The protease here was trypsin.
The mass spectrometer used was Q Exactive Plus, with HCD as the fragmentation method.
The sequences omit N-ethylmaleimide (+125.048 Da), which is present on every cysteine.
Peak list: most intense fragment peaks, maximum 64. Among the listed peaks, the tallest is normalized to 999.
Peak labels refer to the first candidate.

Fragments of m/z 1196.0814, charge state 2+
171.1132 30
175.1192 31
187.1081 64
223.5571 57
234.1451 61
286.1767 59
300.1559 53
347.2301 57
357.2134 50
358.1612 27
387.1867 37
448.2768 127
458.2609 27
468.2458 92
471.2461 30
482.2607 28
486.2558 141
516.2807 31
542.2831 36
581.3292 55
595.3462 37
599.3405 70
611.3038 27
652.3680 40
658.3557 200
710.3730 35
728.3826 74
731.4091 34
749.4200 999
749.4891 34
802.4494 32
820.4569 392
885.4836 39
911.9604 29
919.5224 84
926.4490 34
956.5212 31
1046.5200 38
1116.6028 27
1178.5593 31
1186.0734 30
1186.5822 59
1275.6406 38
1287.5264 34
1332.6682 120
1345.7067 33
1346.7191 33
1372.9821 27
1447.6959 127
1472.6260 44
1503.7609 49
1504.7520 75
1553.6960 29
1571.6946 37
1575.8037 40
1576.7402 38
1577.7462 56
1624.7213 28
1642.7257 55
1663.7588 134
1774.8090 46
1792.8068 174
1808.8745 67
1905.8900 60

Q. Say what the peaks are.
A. {"internal-VA": 171.1132, "b2": 187.1081, "y2": 234.1451, "b3": 286.1767, "internal-VAE": 300.1559, "y3": 347.2301, "b4": 357.2134, "y4": 448.2768, "a5": 458.2609, "b5-H2O": 468.2458, "b5": 486.2558, "internal-PGFTL": 516.2807, "b6-H2O": 581.3292, "y5": 595.3462, "b6": 599.3405, "y6": 652.3680, "b7-H2O": 710.3730, "b7": 728.3826, "y7-H2O": 731.4091, "y7": 749.4200, "y8-H2O": 802.4494, "y8": 820.4569, "y9": 919.5224, "b9-H2O": 926.4490, "y11": 1275.6406, "y12": 1332.6682, "y13": 1447.6959, "b13": 1472.6260, "b14": 1571.6946, "y14": 1576.7402, "y14 isotope": 1577.7462, "b15-H2O": 1624.7213, "b15": 1642.7257, "y15": 1663.7588, "y16-H2O": 1774.8090, "y16": 1792.8068, "y17": 1905.8900}

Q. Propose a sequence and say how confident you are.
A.
#1 SVVAEIESEDGCQVAPGFTLSK (99%)